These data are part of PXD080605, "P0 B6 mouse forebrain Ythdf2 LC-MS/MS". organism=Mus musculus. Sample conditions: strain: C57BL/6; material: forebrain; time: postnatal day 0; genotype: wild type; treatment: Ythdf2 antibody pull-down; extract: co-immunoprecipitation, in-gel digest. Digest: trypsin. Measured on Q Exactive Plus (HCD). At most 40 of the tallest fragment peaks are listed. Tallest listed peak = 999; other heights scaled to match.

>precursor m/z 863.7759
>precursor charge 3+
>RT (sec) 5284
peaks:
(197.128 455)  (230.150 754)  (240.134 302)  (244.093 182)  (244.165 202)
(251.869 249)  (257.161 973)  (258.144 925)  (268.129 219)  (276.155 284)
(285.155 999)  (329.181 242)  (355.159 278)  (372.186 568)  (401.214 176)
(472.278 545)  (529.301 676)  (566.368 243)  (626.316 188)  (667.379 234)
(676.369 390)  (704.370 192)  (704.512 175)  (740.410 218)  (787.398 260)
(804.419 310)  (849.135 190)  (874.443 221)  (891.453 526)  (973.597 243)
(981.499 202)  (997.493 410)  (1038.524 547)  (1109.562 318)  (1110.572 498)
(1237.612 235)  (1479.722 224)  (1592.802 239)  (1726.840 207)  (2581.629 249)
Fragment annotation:
* 276.155 = y2
* 472.278 = y4
* 529.301 = y5
* 676.369 = y6
* 804.419 = y7
* 891.453 = y8
* 1038.524 = y9
* 1109.562 = y10
* 1237.612 = y11
* 1479.722 = y13
* 1592.802 = y14
* 285.155 = b2
* 372.186 = b3
* 667.379 = b6
* 997.493 = b9
* 1110.572 = b10
* 258.144 = y2-H2O
* 787.398 = y7-NH3
* 874.443 = y8-NH3
* 268.129 = b2-NH3
* 355.159 = b3-NH3
* 257.161 = a2
* 197.128 = int. PV
* 244.093 = int. NE
* 401.214 = int. FGPV
* 626.316 = int. PVVSNE
Peptide call: (cam)-NLSPVVSNELLEQAFSQFGPVEK
Conf.: 55%
Measured neutral mass: 2588.306 Da